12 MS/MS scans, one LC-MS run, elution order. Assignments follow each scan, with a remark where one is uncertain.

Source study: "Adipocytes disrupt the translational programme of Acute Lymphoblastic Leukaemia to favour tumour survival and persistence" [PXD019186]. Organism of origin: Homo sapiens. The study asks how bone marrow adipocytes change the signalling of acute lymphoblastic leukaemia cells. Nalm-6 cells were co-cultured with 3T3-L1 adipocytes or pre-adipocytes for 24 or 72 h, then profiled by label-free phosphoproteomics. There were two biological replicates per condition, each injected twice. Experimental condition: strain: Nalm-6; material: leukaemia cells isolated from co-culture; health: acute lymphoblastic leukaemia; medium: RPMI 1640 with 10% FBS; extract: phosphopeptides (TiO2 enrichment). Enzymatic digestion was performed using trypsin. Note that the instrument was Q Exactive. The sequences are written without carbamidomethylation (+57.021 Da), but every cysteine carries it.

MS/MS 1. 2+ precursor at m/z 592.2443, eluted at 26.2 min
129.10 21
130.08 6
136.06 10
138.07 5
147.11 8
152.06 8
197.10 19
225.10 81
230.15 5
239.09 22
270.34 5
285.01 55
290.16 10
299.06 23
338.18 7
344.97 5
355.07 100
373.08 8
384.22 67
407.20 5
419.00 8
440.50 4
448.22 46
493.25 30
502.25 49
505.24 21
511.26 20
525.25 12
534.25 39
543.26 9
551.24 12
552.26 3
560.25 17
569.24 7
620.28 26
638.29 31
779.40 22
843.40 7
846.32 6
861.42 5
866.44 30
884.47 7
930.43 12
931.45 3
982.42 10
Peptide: HSLSGSS(ph)PGM(ox)K
Confidence in the match: weak
Competing matches: HSLS(ph)GSSPGM(ox)K (very weak); HSLSGS(ph)SPGM(ox)K (very weak)
Too few site-determining ions to place the modification firmly.
Observed mass: 1182.474 Da
Fragment ions under the best match:
129.10	y1-H2O
130.08	y1-NH3
147.11	y1
197.10	a2
225.10	b2
230.15	y2-CH4SO
338.18	b3
384.22	y4-CH4SO
407.20	b4-H2O
448.22	y4
543.26	prec-H3PO4++
560.25	prec-CH4SO++
638.29	b7-H3PO4
861.42	y9-H3PO4
982.42	y10-CH4SO

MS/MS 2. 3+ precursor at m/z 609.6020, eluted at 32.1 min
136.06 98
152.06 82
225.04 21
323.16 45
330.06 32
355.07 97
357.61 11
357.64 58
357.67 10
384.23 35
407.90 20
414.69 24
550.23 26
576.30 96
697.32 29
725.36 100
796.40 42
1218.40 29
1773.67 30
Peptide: VQRPEDASGGSS(ph)PSGTSK
Confidence in the match: moderate
Competing matches: VQRPEDASGGS(ph)SPSGTSK (very weak); VQRPEDAS(ph)GGSSPSGTSK (very weak)
Too few site-determining ions to place the modification firmly.
Observed mass: 1825.784 Da
Fragment ions under the best match:
323.16	y7-H3PO4++
384.23	b3
576.30	y6
725.36	b6
796.40	b7

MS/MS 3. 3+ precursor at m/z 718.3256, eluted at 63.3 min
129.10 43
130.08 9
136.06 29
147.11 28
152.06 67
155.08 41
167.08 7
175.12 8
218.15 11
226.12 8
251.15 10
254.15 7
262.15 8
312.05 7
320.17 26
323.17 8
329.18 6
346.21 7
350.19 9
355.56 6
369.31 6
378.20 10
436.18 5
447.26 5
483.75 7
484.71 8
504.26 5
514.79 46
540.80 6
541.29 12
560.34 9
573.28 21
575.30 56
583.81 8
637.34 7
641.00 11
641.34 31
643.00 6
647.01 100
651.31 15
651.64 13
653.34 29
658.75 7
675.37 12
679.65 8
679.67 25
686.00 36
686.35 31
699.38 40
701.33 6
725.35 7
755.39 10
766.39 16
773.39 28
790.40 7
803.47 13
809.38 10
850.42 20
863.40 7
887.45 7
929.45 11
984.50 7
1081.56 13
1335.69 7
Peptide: RYPSS(ph)ISSS(ph)PQKDLTQAK
Confidence in the match: weak
Competing matches: RYPSS(ph)ISS(ph)SPQKDLTQAK (very weak); RYPSSIS(ph)SS(ph)PQKDLTQAK (very weak); RYPS(ph)SISSS(ph)PQKDLTQAK (very weak)
Too few site-determining ions to place the modification firmly.
Observed mass: 2151.955 Da
Fragment ions under the best match:
129.10	y1-H2O
130.08	y1-NH3
147.11	y1
218.15	y2
320.17	b2
329.18	y3-NH3
346.21	y3
447.26	y4
504.26	b4
514.79	y9++
560.34	y5
573.28	b5-H3PO4
675.37	y6
686.35	b6-H3PO4
773.39	b7-H3PO4
803.47	y7

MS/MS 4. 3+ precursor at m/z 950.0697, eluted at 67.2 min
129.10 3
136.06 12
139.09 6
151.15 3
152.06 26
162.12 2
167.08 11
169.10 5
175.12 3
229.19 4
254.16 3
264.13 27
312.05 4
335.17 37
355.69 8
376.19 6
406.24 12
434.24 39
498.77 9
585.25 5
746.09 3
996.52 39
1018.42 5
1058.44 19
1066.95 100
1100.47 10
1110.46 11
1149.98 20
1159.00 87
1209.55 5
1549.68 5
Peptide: S(ph)PPAVPSPPSSTDHSSHFSNFNDNSR
Confidence in the match: strong
Modifications: phosphorylation on S1; Share of listed intensity explained: 73%; Observed mass: 2847.187 Da
Fragment ions:
167.08	b2-H3PO4
169.10	internal PA
175.12	y1
264.13	b3-H3PO4
335.17	b4-H3PO4
376.19	y3
434.24	b5-H3PO4
585.25	internal PPSSTD
1018.42	y18++
1058.44	y19-NH3++
1066.95	y19++
1100.47	y9
1110.46	y20++
1149.98	y21-H2O++
1159.00	y21++

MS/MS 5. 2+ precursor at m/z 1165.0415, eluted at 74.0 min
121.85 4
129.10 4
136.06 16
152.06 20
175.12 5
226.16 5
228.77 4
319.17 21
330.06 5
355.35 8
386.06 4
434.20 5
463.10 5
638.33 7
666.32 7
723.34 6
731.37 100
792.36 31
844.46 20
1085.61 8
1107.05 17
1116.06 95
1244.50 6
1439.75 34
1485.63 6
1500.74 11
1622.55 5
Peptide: VVNTDHGS(ph)PEQLQIPVTDSGR
Confidence in the match: strong
Modifications: phosphorylation on S8; Share of listed intensity explained: 79%; Observed mass: 2328.068 Da
Fragment ions:
175.12	y1
319.17	y3
434.20	y4
638.33	a6
666.32	b6
723.34	b7
731.37	y7
792.36	b8-H3PO4
844.46	y8
1085.61	y10
1116.06	prec-H3PO4++
1244.50	b11
1439.75	y13
1485.63	b13
1500.74	b14-H3PO4

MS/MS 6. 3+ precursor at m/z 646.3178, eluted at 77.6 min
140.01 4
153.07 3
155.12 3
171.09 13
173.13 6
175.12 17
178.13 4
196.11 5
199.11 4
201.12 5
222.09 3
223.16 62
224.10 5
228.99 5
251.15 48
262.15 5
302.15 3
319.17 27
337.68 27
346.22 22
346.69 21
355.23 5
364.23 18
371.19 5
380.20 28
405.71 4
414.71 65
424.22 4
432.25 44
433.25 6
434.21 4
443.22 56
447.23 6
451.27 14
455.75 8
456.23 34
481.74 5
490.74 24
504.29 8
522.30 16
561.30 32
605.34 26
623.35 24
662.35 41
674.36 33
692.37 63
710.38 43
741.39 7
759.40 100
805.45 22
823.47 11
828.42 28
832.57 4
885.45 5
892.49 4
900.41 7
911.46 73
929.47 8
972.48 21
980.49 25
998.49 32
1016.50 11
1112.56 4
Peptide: HIISATSLSTS(ph)PTELGSR
Confidence in the match: very strong
Modifications: phosphorylation on S11; Share of listed intensity explained: 67%; Observed mass: 1935.932 Da
Fragment ions:
173.13	internal IS-CO
175.12	y1
199.11	internal PT
201.12	internal IS
223.16	a2
251.15	b2
262.15	y2
302.15	y3-NH3
319.17	y3
346.22	b3-H2O
346.69	b7-H2O++
364.23	b3
380.20	y7++
414.71	y8-H3PO4++
432.25	y4
433.25	b4-H2O
451.27	b4
455.75	b9++
504.29	b5-H2O
522.30	b5
561.30	y5
605.34	b6-H2O
623.35	b6
662.35	y6
692.37	b7-H2O
710.38	b7
741.39	y7-H2O
759.40	y7
805.45	b8-H2O
823.47	b8
828.42	y8-H3PO4
892.49	b9-H2O
929.47	y9-H3PO4
1016.50	y10-H3PO4

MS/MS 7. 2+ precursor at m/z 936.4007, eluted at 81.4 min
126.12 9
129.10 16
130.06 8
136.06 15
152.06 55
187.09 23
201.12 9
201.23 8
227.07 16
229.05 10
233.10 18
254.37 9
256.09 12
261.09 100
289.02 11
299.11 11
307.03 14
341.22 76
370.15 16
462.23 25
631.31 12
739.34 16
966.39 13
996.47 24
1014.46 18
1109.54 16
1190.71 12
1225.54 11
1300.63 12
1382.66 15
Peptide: MEIGDTLSTAEESS(ph)PPK
Confidence in the match: moderate
Competing matches: MEIGDTLS(ph)TAEESSPPK (very weak); MEIGDTLSTAEES(ph)SPPK (very weak)
Too few site-determining ions to place the modification firmly.
Observed mass: 1870.787 Da
Fragment ions under the best match:
129.10	y1-H2O
233.10	a2
261.09	b2
341.22	y3
1014.46	y10-H3PO4
1225.54	y11

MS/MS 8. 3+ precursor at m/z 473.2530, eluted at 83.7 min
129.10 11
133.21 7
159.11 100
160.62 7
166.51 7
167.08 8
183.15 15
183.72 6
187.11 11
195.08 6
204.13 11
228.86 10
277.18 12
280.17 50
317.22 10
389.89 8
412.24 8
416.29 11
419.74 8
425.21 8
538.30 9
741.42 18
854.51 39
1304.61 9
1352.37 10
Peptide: SVS(ph)PLLSTHVLGK
Confidence in the match: strong
Competing matches: S(ph)VSPLLSTHVLGK (very weak)
Too few site-determining ions to place the modification firmly.
Modifications: phosphorylation on S3; Share of listed intensity explained: 58%; Observed mass: 1416.737 Da
Fragment ions under the best match:
129.10	y1-H2O
159.11	y3++
187.11	b2
204.13	y2
277.18	y5++
317.22	y3
416.29	y4
425.21	internal STHV
741.42	y7
854.51	y8

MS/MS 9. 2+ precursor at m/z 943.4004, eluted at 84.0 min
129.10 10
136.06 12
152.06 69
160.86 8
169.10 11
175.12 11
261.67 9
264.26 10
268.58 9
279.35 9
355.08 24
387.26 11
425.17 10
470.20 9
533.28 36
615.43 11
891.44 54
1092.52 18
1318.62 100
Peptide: SANNT(ph)PENSPNFPNFR
Confidence in the match: moderate
Competing matches: S(ph)ANNTPENSPNFPNFR (very weak)
Too few site-determining ions to place the modification firmly.
Observed mass: 1884.786 Da
Fragment ions under the best match:
175.12	y1
470.20	b5-H3PO4
533.28	y4
891.44	y7
1092.52	y9
1318.62	y11

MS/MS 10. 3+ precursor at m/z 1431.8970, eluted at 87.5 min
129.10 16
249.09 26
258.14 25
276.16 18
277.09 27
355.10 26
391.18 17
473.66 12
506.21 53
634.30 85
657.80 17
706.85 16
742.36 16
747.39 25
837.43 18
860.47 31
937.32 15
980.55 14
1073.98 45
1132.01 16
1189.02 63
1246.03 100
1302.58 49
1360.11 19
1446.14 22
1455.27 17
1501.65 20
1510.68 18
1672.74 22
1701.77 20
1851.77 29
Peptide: M(ox)ES(ph)EGGADDSAEEGDLLDDDDNEDRGDDQLELIKDDEK
Confidence in the match: weak
Competing matches: M(ox)ESEGGADDS(ph)AEEGDLLDDDDNEDRGDDQLELIKDDEK (weak)
Too few site-determining ions to place the modification firmly.
Observed mass: 4292.669 Da
Fragment ions under the best match:
129.10	y1-H2O
249.09	a2
258.14	y2-H2O
276.16	y2
277.09	b2
391.18	y3
506.21	y4
634.30	y5
747.39	y6
837.43	y14++
860.47	y7
1189.02	y20++
1501.65	y26-NH3++

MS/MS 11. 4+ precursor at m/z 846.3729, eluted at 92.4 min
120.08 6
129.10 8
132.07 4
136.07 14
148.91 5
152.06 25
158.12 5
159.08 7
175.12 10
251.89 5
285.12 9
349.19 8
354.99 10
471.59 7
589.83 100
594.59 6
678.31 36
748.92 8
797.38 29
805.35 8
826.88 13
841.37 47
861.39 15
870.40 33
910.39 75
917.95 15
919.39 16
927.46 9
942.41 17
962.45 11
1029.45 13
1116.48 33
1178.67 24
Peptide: SGS(ph)FRDPTDDVHGSVLSLASSASSTYSSAEER
Confidence in the match: very weak
Competing matches: SGSFRDPTDDVHGS(ph)VLSLASSASSTYSSAEER (very weak); S(ph)GSFRDPTDDVHGSVLSLASSASSTYSSAEER (very weak); SGSFRDPT(ph)DDVHGSVLSLASSASSTYSSAEER (very weak)
Too few site-determining ions to place the modification firmly.
Observed mass: 3381.462 Da
Fragment ions under the best match:
120.08	F immonium
159.08	internal AS
175.12	y1
678.31	y6
826.88	b16-H3PO4++
841.37	y7
870.40	b17-H3PO4++
910.39	b17-H2O++
919.39	b17++
942.41	y8
1029.45	y9
1116.48	y10

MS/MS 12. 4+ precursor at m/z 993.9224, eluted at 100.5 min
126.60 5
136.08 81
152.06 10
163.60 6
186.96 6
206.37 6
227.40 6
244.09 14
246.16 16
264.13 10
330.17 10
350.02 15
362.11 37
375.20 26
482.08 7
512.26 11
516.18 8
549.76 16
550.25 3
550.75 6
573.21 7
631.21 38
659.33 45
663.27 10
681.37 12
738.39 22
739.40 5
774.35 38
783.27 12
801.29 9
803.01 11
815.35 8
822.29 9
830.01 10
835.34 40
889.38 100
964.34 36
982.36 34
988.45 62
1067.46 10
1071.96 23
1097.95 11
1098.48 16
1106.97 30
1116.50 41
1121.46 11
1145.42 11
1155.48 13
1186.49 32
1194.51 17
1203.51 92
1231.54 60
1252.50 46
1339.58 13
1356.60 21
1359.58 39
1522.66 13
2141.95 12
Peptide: AGPTLTDENGDDLGLPPS(ph)PGDTSYYQDQVDDFHEAR
Confidence in the match: strong
Modifications: phosphorylation on S18; Share of listed intensity explained: 72%; Observed mass: 3971.660 Da
Fragment ions:
136.08	Y immonium
244.09	internal EN
246.16	y2
330.17	y5++
362.11	internal PPS(ph)
375.20	y3
512.26	y4
516.18	internal PPS(ph)PG
549.76	y9-H2O++
550.25	y9-NH3++
631.21	internal PPS(ph)PGD
659.33	y5
774.35	y6
835.34	y21+++
889.38	y7
988.45	y8
1071.96	y18++
1098.48	y9-H2O
1116.50	y9
1186.49	b12
1203.51	y21-H3PO4++
1231.54	y10
1252.50	y21++
1339.58	b14-NH3
1356.60	b14
1359.58	y11
1522.66	y12